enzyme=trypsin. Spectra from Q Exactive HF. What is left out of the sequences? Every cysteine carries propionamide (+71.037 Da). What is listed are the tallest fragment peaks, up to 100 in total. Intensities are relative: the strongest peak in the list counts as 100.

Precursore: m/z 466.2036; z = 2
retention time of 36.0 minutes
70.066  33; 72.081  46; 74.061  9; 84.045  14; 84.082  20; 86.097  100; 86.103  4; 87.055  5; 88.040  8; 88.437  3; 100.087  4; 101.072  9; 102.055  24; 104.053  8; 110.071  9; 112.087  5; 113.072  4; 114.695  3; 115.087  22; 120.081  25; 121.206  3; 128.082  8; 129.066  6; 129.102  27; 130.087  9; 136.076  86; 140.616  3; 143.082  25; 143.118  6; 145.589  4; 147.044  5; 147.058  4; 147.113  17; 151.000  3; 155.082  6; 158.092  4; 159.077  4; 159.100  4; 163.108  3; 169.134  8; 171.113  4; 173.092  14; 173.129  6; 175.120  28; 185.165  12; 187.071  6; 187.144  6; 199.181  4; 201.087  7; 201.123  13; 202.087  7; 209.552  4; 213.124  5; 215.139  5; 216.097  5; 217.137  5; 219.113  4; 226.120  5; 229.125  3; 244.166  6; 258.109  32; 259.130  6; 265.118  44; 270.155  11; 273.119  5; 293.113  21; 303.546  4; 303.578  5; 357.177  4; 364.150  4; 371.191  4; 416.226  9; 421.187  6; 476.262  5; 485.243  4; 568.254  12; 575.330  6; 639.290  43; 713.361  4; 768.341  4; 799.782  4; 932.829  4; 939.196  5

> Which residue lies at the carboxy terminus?
R = arginine.

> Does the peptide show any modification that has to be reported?
No reportable modification.

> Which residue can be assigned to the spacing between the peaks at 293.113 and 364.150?
Difference 71.037, in line with alanine (A) (residue mass 71.037).

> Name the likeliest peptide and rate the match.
{"YEAFMDR": 0.98}

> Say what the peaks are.
y1 = 175.12, y3 = 421.19, y4 = 568.25, y5 = 639.29, y6 = 768.34, b2 = 293.11, b3 = 364.15, y1-NH3 = 158.09, y2-NH3 = 273.12, a2 = 265.12, immonium E-H2O = 84.05, immonium D = 88.04, immonium E = 102.06, immonium M = 104.05, immonium R-NH3 = 112.09, immonium F = 120.08, immonium Y = 136.08

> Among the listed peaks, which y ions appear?
y1, y3, y4, y5 and y6.

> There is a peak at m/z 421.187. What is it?
The ion y3 accounts for m/z 421.187: the last 3 residues (MDR), charge 1+.

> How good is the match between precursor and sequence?
The calculated m/z is 466.2026, so the error is +2.2 ppm.

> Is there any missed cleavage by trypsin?
The peptide contains none.